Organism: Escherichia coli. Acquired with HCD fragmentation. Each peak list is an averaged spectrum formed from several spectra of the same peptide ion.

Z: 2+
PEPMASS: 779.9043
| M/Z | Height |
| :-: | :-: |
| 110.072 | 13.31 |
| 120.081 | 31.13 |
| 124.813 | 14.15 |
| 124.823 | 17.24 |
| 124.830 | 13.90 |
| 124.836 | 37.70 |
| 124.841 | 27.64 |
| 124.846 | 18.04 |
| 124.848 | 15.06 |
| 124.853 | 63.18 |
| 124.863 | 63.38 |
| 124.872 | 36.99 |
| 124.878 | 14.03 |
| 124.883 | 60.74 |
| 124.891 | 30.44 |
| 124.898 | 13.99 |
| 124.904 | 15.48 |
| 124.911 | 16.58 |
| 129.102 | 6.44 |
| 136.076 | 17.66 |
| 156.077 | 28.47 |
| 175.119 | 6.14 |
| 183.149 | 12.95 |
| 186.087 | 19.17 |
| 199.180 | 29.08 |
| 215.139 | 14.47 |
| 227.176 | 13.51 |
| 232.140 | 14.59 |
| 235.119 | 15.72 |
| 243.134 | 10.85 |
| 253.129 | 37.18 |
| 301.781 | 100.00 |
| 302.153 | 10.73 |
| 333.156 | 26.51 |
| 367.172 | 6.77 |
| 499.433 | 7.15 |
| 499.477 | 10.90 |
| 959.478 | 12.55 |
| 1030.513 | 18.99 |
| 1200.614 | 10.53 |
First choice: QGFIQGYTALLNPH (90%)
Modifications: none
Formula: C72H107N19O20
Monoisotopic mass: 1557.7940 Da
Cleavages seen: 5 of 13
Protein match: Leucine-responsive regulatory protein (lrp, P0ACJ0)
Location: 55-68
Residues the ladder does not order: Q1-G2, I4-L11
Fragment annotation: {"y2": 253.129, "F immonium": 120.081, "y1": 156.077, "b3": 333.156, "b2": 186.087, "Y immonium": 136.076, "y2-H2O": 235.119, "H immonium": 110.072, "y3": 367.172}